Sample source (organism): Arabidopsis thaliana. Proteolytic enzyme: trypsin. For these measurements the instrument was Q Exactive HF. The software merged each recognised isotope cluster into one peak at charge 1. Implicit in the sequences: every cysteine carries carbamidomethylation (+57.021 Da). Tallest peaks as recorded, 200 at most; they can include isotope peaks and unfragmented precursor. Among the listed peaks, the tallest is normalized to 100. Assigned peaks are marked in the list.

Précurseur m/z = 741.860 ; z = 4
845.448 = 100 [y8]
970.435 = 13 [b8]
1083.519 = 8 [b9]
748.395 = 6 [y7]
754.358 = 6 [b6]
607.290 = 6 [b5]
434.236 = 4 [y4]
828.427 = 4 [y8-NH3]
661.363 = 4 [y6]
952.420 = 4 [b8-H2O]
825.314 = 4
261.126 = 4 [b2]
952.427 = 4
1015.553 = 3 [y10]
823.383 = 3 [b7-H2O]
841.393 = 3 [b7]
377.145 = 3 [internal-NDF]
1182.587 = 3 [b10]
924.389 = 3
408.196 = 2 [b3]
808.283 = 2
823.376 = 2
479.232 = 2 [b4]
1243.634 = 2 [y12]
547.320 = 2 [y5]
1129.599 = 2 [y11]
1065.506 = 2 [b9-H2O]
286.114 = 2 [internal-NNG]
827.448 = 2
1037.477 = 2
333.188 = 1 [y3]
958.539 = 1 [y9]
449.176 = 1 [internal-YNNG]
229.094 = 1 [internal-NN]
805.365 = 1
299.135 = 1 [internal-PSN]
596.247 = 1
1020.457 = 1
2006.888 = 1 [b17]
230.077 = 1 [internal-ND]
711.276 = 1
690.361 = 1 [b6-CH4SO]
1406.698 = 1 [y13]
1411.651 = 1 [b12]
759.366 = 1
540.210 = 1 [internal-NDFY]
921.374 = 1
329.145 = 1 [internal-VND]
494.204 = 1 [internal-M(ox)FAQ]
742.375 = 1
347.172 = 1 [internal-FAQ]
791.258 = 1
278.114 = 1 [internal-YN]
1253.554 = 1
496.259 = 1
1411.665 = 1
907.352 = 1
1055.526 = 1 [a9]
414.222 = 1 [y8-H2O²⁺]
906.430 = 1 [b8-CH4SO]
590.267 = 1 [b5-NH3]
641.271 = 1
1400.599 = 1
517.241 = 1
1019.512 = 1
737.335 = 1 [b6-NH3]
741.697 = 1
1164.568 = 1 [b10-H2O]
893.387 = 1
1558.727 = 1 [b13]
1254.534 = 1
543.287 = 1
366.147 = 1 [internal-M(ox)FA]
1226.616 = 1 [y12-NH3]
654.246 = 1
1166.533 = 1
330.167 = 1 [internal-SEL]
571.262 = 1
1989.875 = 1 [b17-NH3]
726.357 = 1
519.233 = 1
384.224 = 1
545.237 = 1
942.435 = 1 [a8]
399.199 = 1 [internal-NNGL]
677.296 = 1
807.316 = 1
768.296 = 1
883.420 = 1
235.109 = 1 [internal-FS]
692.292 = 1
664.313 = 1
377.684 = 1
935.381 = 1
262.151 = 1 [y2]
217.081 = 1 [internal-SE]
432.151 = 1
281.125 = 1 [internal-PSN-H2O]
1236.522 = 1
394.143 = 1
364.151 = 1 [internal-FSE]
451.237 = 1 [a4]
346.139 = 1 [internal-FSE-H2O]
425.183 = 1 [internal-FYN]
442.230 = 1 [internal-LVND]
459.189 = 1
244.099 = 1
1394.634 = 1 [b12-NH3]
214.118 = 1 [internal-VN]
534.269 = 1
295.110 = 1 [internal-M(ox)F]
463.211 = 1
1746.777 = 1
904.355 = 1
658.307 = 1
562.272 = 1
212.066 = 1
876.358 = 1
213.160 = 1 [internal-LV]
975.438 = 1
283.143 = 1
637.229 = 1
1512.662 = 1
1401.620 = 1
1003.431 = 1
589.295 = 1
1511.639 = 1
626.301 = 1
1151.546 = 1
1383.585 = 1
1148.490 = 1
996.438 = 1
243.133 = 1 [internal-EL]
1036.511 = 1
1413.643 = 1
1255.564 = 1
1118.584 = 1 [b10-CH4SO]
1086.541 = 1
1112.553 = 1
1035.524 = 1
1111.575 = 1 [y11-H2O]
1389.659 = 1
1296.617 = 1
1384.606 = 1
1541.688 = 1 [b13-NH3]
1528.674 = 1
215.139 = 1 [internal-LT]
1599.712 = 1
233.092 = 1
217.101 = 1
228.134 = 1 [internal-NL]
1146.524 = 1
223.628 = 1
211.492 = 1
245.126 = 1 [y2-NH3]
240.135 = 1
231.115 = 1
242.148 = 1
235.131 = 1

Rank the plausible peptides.
LM(ox)FAQFSELVNDFYNNGLPSNLTASR - 99%

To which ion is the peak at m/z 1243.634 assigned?
The m/z 1243.634 peak is y12, meaning the last 12 residues (NNGLPSNLTASR), charge 1+.

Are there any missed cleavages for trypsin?
None present.